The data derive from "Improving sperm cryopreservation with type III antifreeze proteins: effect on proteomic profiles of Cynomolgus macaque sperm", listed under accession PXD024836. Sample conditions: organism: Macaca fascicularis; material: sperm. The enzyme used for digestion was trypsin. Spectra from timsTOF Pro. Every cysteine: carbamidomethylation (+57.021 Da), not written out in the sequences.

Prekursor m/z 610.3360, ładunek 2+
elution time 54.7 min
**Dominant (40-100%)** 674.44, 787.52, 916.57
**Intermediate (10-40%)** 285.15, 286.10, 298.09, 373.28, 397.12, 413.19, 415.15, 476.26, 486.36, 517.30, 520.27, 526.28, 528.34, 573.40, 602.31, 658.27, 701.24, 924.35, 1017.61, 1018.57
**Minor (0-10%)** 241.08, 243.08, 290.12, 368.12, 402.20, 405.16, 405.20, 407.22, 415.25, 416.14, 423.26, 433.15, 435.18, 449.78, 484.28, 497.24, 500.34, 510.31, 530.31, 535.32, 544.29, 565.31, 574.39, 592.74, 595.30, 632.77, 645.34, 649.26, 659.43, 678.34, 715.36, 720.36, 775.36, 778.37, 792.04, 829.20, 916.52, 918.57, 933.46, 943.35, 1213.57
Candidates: {"DSTEITSILLK": "confident, 99%"}
Theoretical neutral mass: 1218.6707 Da; Precursor mass error: -10.9 ppm; Matched intensity: 39%; Backbone bonds with an ion: 7 of 10; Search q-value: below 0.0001; Order taken from the database: D1-S2, L9-K11
Fragment assignments:
* 674.44 = y6
* 787.52 = y7
* 916.57 = y8
* 486.36 = y4
* 1017.61 = y9
* 286.10 = b3-18
* 373.28 = y3
* 573.40 = y5
* 415.25 = int ITSI
* 433.15 = b4
* 449.78 = y8-18^2